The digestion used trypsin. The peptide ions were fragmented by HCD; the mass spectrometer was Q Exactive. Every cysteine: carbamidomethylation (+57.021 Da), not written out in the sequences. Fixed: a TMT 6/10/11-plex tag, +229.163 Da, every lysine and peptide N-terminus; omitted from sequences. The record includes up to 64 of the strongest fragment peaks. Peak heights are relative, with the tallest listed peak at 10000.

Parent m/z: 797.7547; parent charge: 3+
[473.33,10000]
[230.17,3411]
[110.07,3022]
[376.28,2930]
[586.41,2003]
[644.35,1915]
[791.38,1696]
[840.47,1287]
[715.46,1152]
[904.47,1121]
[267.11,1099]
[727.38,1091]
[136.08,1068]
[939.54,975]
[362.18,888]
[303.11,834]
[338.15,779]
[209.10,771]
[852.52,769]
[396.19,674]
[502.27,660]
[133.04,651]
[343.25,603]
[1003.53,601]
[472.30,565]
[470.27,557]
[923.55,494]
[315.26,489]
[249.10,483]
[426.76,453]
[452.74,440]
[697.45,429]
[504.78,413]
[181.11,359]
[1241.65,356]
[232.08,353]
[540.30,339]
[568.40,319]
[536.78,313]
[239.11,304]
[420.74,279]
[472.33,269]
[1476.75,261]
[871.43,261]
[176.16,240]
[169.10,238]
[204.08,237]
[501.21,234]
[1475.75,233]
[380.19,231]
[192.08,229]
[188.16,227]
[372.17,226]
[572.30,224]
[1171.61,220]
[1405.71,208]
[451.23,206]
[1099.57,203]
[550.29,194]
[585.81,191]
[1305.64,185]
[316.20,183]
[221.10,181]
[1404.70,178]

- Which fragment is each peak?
  473.33 y2; 230.17 tag ion; 110.07 imm. H; 376.28 y1; 586.41 y3; 644.35 b4; 791.38 b5; 840.47 b6-CH4SO; 715.46 y4; 904.47 b6; 267.11 int. HE; 727.38 b5-CH4SO; 136.08 imm. Y; 939.54 b7-CH4SO; 362.18 int. HEL-H2O; 303.11 int. CAA; 338.15 int. AHE; 209.10 int. AH; 852.52 y5; 133.04 imm. C(cam); 343.25 b1; 1003.53 b7; 472.30 b2; 923.55 y6; 315.26 a1; 249.10 int. HE-H2O; 426.76 y5(2+); 697.45 y4-H2O; 181.11 int. AH-CO; 1241.65 b10-CH4SO; 232.08 int. CA; 568.40 y3-H2O; 239.11 int. HE-CO; 1476.75 b12-CH4SO isotope; 204.08 int. CA-CO; 501.21 int. YAHE; 1475.75 b12-CH4SO; 380.19 int. HEL; 372.17 int. YAH; 1405.71 b11-CH4SO isotope; 451.23 int. AHEL; 1099.57 b8-CH4SO; 1305.64 b10; 1404.70 b11-CH4SO

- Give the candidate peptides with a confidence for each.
  IEGDM[+15.9949]IVCAAYAHELPK, 0.99